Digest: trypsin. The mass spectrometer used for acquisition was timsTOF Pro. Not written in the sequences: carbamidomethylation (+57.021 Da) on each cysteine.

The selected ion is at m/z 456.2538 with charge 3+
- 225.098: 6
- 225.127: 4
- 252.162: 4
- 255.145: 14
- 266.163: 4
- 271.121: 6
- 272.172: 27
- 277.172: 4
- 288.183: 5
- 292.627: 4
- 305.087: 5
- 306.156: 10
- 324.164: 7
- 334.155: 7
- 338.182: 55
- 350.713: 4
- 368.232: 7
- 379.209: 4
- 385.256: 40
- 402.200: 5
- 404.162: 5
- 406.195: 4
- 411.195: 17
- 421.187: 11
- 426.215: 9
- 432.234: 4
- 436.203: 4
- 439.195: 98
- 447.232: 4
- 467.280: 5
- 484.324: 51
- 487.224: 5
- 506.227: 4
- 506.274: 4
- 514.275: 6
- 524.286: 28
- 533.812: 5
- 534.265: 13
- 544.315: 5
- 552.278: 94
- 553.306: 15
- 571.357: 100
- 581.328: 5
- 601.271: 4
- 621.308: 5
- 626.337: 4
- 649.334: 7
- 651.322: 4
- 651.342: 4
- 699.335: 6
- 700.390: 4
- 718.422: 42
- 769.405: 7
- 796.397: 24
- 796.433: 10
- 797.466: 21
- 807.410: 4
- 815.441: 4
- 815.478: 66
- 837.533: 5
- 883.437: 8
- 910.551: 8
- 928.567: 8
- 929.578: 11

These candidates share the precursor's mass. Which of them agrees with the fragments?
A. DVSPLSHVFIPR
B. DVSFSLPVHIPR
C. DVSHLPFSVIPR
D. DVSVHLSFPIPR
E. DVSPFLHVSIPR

C, which is DVSHLPFSVIPR.

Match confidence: very strong, 99%
What each peak is: y5 = 571.357; b4 = 439.195; b5 = 552.278; y7 = 815.478; int. SHL = 338.182; y4 = 484.324; y6 = 718.422; y3 = 385.256; a5 = 524.286; y2 = 272.172; b7 = 796.397; y7-H2O = 797.466; y2-NH3 = 255.145; b5-H2O = 534.265; b4-H2O = 421.187; int. VSH-H2O = 306.156; b8 = 883.437; y8-H2O = 910.551; y8 = 928.567; y3-NH3 = 368.232; b6 = 649.334; int. VSH = 324.164; int. SH = 225.098; int. PFSVI = 544.315; y6-H2O^2+ = 350.713; y5-H2O^2+ = 277.172